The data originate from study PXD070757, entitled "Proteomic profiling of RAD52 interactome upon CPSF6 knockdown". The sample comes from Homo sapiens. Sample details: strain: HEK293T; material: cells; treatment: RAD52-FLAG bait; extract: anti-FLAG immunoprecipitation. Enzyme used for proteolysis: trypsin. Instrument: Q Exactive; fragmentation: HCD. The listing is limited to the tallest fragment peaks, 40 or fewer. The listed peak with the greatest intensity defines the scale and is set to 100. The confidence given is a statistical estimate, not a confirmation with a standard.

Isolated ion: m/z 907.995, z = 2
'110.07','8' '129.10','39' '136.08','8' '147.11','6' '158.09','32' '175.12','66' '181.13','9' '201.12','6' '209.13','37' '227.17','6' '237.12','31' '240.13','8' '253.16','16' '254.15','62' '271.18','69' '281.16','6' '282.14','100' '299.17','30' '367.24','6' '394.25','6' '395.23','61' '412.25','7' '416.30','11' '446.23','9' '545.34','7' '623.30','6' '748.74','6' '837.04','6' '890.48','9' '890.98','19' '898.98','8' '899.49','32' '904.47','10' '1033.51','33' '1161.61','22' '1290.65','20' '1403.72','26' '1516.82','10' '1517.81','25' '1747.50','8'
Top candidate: unknown